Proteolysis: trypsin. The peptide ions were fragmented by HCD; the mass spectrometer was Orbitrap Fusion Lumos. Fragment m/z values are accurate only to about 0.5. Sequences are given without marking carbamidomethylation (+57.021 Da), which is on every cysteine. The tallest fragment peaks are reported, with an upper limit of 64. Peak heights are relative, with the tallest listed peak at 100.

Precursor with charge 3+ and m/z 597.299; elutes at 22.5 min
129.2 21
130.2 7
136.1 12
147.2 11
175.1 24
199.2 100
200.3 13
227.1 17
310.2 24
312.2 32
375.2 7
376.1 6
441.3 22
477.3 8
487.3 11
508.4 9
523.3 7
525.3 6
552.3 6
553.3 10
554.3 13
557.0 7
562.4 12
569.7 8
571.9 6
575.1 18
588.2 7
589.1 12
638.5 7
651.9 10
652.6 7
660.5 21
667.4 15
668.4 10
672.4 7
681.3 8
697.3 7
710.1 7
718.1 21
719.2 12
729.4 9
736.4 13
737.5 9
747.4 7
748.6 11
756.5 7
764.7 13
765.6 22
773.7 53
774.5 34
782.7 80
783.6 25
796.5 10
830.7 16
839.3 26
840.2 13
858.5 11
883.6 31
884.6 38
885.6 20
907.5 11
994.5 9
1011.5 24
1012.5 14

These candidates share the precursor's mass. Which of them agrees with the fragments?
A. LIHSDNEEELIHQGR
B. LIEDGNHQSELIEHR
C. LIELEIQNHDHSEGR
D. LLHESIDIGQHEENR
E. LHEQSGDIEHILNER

B: LIEDGNHQSELIEHR.

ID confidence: almost certain
What each peak is:
ion	m/z
y1	175.1
a2	199.2
b2	227.1
y2	312.2
y3	441.3
b10-H2O^2	553.3
y4	554.3
b10^2	562.4
y9^2	575.1
y11^2	660.5
y5	667.4
y12^2	718.1
y13^2	782.7
y6	796.5
y7	883.6
b8	907.5
b9 or y8-NH3	994.5
y8	1011.5
y8 iso1	1012.5